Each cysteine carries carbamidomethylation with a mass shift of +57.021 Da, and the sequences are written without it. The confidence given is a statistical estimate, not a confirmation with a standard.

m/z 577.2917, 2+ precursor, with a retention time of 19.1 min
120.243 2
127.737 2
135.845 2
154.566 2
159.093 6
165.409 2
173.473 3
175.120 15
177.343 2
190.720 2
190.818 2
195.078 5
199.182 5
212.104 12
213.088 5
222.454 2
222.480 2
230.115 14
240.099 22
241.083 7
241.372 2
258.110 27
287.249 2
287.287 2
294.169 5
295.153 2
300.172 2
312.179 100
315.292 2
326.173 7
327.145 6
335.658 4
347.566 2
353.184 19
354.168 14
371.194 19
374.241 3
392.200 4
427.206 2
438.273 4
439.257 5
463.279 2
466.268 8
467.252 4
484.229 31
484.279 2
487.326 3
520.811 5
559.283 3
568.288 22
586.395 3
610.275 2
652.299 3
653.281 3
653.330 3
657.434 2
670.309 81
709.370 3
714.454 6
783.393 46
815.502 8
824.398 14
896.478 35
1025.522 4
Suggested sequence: QEIIWGDHR (confidence 99%)
Elemental formula: C51H76N16O15
Precursor error: +1.1 ppm
Precursor neutral mass: 1152.569 Da
Ion assignments: 312.179 = y2 | 670.309 = y5 | 783.393 = y6 | 896.478 = y7 | 484.229 = y4 | 258.110 = b2 | 240.099 = b2-H2O | 568.288 = p-H2O++ | 353.184 = b3-H2O | 371.194 = b3 | 175.120 = y1 | 824.398 = b7-H2O | 354.168 = b3-NH3 | 230.115 = a2 | 466.268 = b4-H2O | 241.083 = b2-NH3 | 159.093 = imm. W | 327.145 = y5-NH3++ | 294.169 = y2-H2O | 335.658 = y5++ | 1025.522 = y8 | 467.252 = b4-NH3 | 392.200 = y6++ | 653.281 = y5-NH3 | 652.299 = y5-H2O | 653.330 = b5-NH3 | 709.370 = b6-H2O | 427.206 = y3 | 295.153 = y2-NH3 | 484.279 = b4 | 300.172 = internal IW
Probably mixed in: NPQTGAVINIK [z=2] - 212.104 = b2 | 374.241 = y3 | 487.326 = y4 | 586.395 = y5 | 657.434 = y6 | 714.454 = y7 | 815.502 = y8

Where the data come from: Sampled organism(s): Candidatus Kuenenia stuttgartensis. Experimental condition: run type: fraction series; strain: CSTR1; material: cell extract; extract: size exclusion fraction F3 (0.5 mL); fraction: F3. Protein digestion was performed with trypsin. Recorded with HCD fragmentation (instrument: Orbitrap Fusion).